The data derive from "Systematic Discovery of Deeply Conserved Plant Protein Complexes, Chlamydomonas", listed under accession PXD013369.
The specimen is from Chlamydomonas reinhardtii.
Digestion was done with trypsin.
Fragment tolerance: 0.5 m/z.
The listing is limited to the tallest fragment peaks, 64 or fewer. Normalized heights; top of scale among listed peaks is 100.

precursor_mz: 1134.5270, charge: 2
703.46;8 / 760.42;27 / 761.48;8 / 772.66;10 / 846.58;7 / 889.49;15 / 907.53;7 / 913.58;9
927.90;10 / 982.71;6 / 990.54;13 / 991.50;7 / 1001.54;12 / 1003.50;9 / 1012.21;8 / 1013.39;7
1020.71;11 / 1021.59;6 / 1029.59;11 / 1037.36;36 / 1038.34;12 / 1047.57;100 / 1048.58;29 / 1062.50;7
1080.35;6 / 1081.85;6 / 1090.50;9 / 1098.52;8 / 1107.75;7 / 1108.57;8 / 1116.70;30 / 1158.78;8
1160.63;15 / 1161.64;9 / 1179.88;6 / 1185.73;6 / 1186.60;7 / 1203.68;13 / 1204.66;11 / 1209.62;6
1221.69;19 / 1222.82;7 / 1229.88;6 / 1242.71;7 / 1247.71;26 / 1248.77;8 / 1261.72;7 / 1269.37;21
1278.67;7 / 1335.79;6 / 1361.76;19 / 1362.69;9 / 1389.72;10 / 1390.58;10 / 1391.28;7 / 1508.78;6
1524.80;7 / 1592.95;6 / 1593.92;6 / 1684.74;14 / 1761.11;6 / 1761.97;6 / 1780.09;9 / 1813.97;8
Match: EVLLEC(cam)YNSIGTEGGAEEAAR
Confidence in the match: secure
Close rivals: none
Modifications: carbamidomethylation on C6
Calculated monoisotopic mass: 2267.0376 Da
Precursor mass error: +0.8 ppm
Bond coverage: 11 of 20
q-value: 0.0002
From protein: Beta-catenin-like protein 1 N-terminal domain-containing protein (CHLRE_02g093300v5, A0A2K3E1E8)
Neutral mass: 2267.039 Da
Order not fixed by the main ion series: E1-V2, T12-E13, G15-R21
Peak annotations: 703.46 y7; 760.42 y8; 990.54 y10; 1047.57 y11; 1160.63 y12; 1247.71 y13; 1524.80 y15; 1684.74 y16; 1813.97 y17; 1020.71 y19^2; 907.53 b7; 1021.59 b8; 1108.57 b9; 1221.69 b10; 1278.67 b11; 1508.78 b13; 1029.59 y11-18; 1003.50 b8-18; 1090.50 b9-18; 1203.68 b10-18; 1261.72 b11-17; 889.49 y9 or b7-18; 1361.76 y14 or b12-18; 761.48 y8 isotope; 991.50 y10 isotope; 1048.58 y11 isotope; 1161.64 y12 isotope; 1222.82 b10 isotope; 1248.77 y13 isotope